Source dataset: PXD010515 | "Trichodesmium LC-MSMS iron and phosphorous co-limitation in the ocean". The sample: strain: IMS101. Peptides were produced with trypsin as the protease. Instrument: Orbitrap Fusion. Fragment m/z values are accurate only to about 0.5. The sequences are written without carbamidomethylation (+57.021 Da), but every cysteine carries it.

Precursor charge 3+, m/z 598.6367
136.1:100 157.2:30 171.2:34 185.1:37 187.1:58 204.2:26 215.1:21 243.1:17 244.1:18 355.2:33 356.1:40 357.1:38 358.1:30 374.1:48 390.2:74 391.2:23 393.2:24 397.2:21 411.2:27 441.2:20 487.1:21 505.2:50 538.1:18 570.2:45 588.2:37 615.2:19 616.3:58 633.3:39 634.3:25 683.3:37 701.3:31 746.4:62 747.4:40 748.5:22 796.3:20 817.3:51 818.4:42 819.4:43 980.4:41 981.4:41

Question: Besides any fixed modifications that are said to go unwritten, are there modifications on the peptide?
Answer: None.

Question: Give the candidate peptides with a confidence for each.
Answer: TIEEDIIYAIQDWGK
Match probability: 99%
Could also be: none close

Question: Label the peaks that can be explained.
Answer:
136.1	imm(Y)
390.2	y3
746.4	y6
187.1	a2
817.3	y7
505.2	y4
570.2	b5-H2O
980.4	y8
633.3	y5
683.3	b6-H2O
588.2	b5
701.3	b6
204.2	y2
391.2	y3 iso1
215.1	b2
796.3	b13++ or b7-H2O
615.2	y5-H2O

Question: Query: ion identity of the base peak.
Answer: It is imm(Y) at m/z 136.1: the immonium ion of tyrosine.

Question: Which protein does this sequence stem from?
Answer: Capsular polysaccharide biosynthesis protein-like (Tery_3136, Q10ZQ8), residues 45 to 59.

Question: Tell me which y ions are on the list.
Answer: y2, y3, y4, y5, y6, y7 and y8.